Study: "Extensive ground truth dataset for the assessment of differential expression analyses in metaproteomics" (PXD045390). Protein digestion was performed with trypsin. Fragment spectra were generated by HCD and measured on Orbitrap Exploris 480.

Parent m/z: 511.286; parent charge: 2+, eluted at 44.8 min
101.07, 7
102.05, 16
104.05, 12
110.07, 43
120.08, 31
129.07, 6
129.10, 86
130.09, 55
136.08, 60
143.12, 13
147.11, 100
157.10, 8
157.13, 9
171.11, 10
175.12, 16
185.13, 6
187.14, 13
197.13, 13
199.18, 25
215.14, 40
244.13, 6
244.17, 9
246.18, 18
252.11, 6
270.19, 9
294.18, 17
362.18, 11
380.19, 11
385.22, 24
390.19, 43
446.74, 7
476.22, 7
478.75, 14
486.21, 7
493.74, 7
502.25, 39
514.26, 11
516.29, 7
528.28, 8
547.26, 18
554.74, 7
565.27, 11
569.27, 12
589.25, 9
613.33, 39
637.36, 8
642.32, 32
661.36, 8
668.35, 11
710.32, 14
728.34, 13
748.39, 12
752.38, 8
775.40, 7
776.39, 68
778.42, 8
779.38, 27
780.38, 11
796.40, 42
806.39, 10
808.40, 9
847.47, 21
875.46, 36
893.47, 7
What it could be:
1. RLN(deam)EVYVK	near certain, 99%
Modifications: deamidation on N3
Theoretical neutral mass: 1020.5604 Da
Intensity explained: 46%
Annotated peaks:
101.07, 7 <?>
102.05, 16 <immonium E>
104.05, 12 <?>
110.07, 43 <?>
120.08, 31 <?>
129.07, 6 <?>
129.10, 86 <y1-18>
130.09, 55 <y1-17>
136.08, 60 <immonium Y>
143.12, 13 <?>
147.11, 100 <y1>
157.10, 8 <?>
157.13, 9 <?>
171.11, 10 <?>
175.12, 16 <?>
185.13, 6 <?>
187.14, 13 <?>
197.13, 13 <?>
199.18, 25 <?>
215.14, 40 <?>
244.13, 6 <?>
244.17, 9 <?>
246.18, 18 <y2>
252.11, 6 <?>
270.19, 9 <b2>
294.18, 17 <?>
362.18, 11 <?>
380.19, 11 <b6-17^2>
385.22, 24 <b3>
390.19, 43 <?>
446.74, 7 <?>
476.22, 7 <?>
478.75, 14 <?>
486.21, 7 <?>
493.74, 7 <?>
502.25, 39 <?>
514.26, 11 <b4>
516.29, 7 <?>
528.28, 8 <?>
547.26, 18 <?>
554.74, 7 <?>
565.27, 11 <?>
569.27, 12 <?>
589.25, 9 <?>
613.33, 39 <b5>
637.36, 8 <y5>
642.32, 32 <?>
661.36, 8 <?>
668.35, 11 <?>
710.32, 14 <?>
728.34, 13 <?>
748.39, 12 <a6>
752.38, 8 <y6>
775.40, 7 <?>
776.39, 68 <b6>
778.42, 8 <?>
779.38, 27 <?>
780.38, 11 <?>
796.40, 42 <?>
806.39, 10 <?>
808.40, 9 <?>
847.47, 21 <a7>
875.46, 36 <b7>
893.47, 7 <?>